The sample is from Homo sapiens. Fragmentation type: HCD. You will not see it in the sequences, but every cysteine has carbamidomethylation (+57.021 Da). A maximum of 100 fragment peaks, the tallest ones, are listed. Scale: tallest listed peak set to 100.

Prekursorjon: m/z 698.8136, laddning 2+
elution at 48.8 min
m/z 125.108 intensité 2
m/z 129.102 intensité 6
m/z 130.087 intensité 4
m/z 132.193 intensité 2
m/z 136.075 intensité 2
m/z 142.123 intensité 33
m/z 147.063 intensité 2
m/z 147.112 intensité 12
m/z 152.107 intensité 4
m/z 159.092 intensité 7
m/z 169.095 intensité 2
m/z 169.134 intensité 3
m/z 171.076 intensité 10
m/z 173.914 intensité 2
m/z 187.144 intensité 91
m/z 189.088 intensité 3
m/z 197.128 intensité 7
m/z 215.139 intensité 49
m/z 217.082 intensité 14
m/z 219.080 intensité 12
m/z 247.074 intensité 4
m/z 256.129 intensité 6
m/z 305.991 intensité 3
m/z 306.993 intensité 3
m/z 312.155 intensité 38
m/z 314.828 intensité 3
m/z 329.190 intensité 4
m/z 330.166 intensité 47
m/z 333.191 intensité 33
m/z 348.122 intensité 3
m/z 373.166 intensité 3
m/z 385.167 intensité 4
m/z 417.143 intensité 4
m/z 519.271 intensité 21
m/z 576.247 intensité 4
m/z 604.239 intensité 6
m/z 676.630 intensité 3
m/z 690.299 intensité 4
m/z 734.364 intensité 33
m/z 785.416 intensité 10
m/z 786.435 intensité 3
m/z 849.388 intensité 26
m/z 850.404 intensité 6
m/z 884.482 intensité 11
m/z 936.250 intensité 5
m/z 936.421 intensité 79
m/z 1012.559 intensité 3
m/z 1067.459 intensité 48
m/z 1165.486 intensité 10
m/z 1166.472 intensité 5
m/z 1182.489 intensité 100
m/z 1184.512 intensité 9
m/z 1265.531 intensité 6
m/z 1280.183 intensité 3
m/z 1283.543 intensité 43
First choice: ITDMSDTNWWK 99%
PTMs: none | Mass error: -0.2 ppm | Matched intensity: 81% | Cleavages seen: 9 of 10 | Source protein: Osteoclast-stimulating factor 1 (OSTF1, Q92882) | Species: Homo sapiens | Residues the ladder does not order: T7-N8
Peak labels: 147.11 -> y1, 333.19 -> y2, 519.27 -> y3, 734.36 -> y5, 849.39 -> y6, 936.42 -> y7, 1067.46 -> y8, 1182.49 -> y9, 1283.54 -> y10, 215.14 -> b2, 330.17 -> b3, 129.10 -> y1-H2O, 130.09 -> y1-NH3, 1265.53 -> y10-H2O, 197.13 -> b2-H2O, 312.16 -> b3-H2O, 187.14 -> a2, 690.30 -> prec-NH3++, 189.09 -> internal TD-CO, 217.08 -> internal TD, 219.08 -> internal MS, 247.07 -> internal DM, 348.12 -> internal TDM, 373.17 -> internal WW, 159.09 -> immonium W